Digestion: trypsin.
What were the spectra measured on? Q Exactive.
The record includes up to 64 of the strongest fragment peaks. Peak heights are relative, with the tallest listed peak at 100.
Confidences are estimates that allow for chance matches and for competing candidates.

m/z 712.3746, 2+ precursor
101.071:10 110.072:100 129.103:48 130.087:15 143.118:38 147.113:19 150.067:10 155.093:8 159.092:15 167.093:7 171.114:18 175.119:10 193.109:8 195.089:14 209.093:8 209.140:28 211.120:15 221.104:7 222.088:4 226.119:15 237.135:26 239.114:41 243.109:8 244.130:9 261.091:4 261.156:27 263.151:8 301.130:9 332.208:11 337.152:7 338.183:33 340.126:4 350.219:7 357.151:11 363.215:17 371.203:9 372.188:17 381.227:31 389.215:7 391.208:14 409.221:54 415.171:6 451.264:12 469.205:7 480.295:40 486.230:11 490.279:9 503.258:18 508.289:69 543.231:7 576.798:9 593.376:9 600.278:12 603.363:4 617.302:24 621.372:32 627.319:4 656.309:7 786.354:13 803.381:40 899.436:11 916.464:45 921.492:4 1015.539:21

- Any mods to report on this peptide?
  No, nothing to report.

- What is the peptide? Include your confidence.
  GITHVIWNNQNK
How sure: high, 99%

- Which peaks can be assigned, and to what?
  y1 at 147.113, y2 at 261.156, y3 at 389.215, y4 at 503.258, y5 at 617.302, y6 at 803.381, y7 at 916.464, y8 at 1015.539, y9^2+ at 576.798, y10^2+ at 627.319, b2 at 171.114, b4 at 409.221, b5 at 508.289, b6 at 621.372, b8 at 921.492, y1-H2O at 129.103, y1-NH3 at 130.087, y2-NH3 at 244.130, y3-H2O at 371.203, y3-NH3 at 372.188, y4-NH3 at 486.230, y5-NH3 at 600.278, y6-NH3 at 786.354, y7-NH3 at 899.436, b4-H2O at 391.208, b5-H2O at 490.279, b6-H2O at 603.363, a2 at 143.118, a4 at 381.227, a5 at 480.295, a6 at 593.376, int. HV-CO at 209.140, int. TH-CO at 211.120, int. TH-H2O at 221.104, int. HV at 237.135, int. TH at 239.114, int. NQ at 243.109, int. WN at 301.130, int. THV at 338.183, int. HVI at 350.219, int. NNQ at 357.151, int. WNN at 415.171, int. ITHV at 451.264, int. WNNQ at 543.231, imm. Q at 101.071, imm. H at 110.072, imm. W at 159.092

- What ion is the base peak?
  The ion imm. H gives the peak at m/z 110.072; it corresponds to the immonium ion of histidine.

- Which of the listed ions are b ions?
  b2, b4, b5, b6 and b8.

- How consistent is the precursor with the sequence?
  m/z calculated: 712.3757. Resulting error: -1.5 ppm.